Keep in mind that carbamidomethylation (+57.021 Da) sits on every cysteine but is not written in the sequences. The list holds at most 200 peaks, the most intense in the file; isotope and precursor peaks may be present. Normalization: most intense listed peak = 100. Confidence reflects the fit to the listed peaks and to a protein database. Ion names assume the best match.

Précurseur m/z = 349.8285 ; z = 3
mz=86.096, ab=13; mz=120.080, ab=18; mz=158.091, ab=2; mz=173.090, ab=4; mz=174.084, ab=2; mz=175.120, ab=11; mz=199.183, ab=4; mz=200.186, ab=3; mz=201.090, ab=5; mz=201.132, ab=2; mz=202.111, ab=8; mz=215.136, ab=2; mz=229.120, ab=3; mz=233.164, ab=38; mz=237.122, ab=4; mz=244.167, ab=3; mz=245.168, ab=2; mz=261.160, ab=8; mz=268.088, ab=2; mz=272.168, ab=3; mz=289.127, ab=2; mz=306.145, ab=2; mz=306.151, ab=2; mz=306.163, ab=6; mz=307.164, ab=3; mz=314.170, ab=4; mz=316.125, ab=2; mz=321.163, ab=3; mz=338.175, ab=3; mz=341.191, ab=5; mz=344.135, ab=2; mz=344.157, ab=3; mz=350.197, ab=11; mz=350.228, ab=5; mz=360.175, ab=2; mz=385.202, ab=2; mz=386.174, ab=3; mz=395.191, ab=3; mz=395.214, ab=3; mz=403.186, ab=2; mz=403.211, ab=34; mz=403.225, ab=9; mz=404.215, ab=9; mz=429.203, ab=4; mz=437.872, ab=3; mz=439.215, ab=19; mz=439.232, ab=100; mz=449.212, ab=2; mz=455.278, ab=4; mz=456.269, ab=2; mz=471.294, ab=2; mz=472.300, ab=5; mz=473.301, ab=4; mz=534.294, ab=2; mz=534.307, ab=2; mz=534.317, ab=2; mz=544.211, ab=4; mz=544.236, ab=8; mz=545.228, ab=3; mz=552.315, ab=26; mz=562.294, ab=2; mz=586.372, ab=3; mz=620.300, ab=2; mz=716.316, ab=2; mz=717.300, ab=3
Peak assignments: y1 +R = 175.120; y2 +M = 306.163; y3 +P = 403.211; y3++ = 202.111; b2 +AE = 201.090; b3 +L = 314.170; b4 +D = 429.203; b5 +D = 544.236; y1-NH3 = 158.091; y2-NH3 = 289.127; y3-H2O = 385.202; y6-H2O = 716.316; y6-NH3 = 717.300; a2 = 173.090; p-NH3+++ = 344.157; immonium L/I = 86.096; y2 isotope = 307.164; y3 isotope = 404.215
Candidate peptides:
1) AELDDTPMR (very high)
Theoretical neutral mass: 1046.4703 Da; Error: -6.3 ppm; Intensity explained: 27%; From protein: Splicing factor, proline- and glutamine-rich (SFPQ, P23246); Taxon: Homo sapiens; Neutral mass: 1046.464 Da

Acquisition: Sample: Homo sapiens. Recorded for this sample: material: induced pluripotent stem cells; strain: 32R1-P32. Proteins were cut into peptides with trypsin. Instrument for these spectra: TripleTOF 5600.